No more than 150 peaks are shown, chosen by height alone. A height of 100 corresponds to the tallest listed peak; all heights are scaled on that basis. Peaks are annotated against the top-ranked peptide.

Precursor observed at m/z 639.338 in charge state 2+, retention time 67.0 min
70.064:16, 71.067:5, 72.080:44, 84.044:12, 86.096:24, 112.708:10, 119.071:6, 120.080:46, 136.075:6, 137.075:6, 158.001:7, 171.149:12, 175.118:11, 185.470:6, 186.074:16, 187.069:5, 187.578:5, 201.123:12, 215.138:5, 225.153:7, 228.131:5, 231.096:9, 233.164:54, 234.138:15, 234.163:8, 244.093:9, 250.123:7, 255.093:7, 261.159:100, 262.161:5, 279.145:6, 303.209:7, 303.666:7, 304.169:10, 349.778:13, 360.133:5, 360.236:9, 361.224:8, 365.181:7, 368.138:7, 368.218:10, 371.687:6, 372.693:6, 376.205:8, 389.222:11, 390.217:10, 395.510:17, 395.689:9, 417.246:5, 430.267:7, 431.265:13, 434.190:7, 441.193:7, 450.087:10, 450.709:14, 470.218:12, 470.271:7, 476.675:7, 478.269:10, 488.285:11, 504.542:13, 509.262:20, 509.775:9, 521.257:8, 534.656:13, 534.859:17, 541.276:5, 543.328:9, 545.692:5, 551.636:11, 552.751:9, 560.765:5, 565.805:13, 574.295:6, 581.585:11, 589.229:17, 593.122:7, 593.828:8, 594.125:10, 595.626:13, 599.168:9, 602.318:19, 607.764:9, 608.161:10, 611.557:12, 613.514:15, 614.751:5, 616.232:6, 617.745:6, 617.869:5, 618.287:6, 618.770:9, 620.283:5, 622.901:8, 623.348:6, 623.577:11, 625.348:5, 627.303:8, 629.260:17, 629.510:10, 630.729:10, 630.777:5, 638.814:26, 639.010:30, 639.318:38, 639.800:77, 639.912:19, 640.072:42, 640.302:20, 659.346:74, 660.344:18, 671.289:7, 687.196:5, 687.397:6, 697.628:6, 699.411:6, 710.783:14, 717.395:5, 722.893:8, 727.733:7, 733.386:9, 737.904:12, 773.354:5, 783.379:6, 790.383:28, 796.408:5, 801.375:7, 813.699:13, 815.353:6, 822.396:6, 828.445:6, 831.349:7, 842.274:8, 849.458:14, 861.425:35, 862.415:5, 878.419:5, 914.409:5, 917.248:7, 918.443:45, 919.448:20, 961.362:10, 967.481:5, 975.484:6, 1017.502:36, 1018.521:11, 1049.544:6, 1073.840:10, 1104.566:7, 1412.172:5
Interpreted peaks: imm V (72.080) | imm L/I (86.096) | imm F (120.080) | y1 (175.118) | int DA (187.069) | a2 (233.164) | int GDA (244.093) | b2 (261.159) | b2 13C (262.161) | y8^2+ (395.689) | b4 (417.246) | b5-H2O (470.271) | b5 (488.285) | y11^2+ (509.262) | y12^2+ (565.805) | y6 (602.318) | y7 (659.346) | y7 13C (660.344) | y8-NH3 (773.354) | y8 (790.383) | y9 (861.425) | y10 (918.443) | y10 13C (919.448) | y11 (1017.502)
Peptide call: FLVGAMGGDAALR, 99%
Chemical formula: C56H92N16O16S | Calculated mass: 1276.6598 Da | Matched intensity: 34% | Bond coverage: 8 of 12 | Source protein: Cobyrinic acid ac-diamide synthase (pta, I3R3A5)

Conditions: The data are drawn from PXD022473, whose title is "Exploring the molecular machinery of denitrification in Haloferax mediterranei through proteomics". Organism of origin: Haloferax mediterranei ATCC 33500. Peptides were produced with trypsin as the protease. These are CID spectra.